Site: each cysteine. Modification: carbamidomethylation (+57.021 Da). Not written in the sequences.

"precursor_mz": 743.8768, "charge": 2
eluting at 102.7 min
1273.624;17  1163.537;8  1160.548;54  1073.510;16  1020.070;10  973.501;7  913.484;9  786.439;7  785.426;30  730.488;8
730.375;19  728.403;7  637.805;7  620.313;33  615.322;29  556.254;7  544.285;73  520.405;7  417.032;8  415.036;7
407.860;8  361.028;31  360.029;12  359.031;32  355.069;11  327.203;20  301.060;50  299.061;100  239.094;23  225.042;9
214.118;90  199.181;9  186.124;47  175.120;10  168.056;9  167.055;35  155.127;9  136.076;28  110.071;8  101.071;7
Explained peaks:
- 175.12: y1+ +R
- 544.29: y5+
- 615.32: y6+ +A
- 728.40: y7+ +L
- 785.43: y8+ +G
- 913.48: y9+ +Q
- 1073.51: y10+ +C
- 1160.55: y11+ +S
- 1273.62: y12+ +I
- 214.12: b2+ +NV
- 327.20: b3+ +I
- 556.25: b5-H2O+
- 186.12: a2+
- 101.07: Imm-Q
Proposed sequence: NVISCQGLAPSQGR (confidence 99%)
Modified residues: only the fixed ones; Calculated mass: 1485.7358 Da; Precursor mass error: +2.2 ppm; Matched intensity: 46%; Taxon: Homo sapiens; Order taken from the database: N1-V2, P10-G13

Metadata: Sample from Homo sapiens. Experimental condition: material: prostate tissue (FFPE); method: Super-SILAC spike-in, Q Exactive; extract: whole cell protein extract, FASP, SAX fractionated. Frag. method: HCD.